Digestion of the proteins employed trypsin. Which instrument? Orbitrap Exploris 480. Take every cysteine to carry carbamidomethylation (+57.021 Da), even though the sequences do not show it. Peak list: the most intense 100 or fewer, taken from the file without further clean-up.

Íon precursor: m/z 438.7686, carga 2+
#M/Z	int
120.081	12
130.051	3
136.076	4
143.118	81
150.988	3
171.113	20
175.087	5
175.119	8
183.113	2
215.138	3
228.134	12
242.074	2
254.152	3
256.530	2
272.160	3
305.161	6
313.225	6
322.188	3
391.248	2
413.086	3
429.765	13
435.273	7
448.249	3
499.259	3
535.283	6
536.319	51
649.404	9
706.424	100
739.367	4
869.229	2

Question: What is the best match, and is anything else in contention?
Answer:
1. GLGITLFR (0.99)

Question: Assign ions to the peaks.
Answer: 175.119: y1+; 322.188: y2+; 435.273: y3+; 536.319: y4+; 649.404: y5+; 706.424: y6+; 171.113: b2+; 228.134: b3+; 305.161: y2-NH3+; 143.118: a2+; 429.765: prec-H2O++; 215.138: int(IT); 254.152: int(GIT-H2O); 272.160: int(GIT); 120.081: imm F

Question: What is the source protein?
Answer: Mitochondrial ornithine transporter 1 (ORT1, Q12375), residues 267 to 274.

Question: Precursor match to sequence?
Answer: Error -0.3 ppm vs. calculated m/z 438.7687.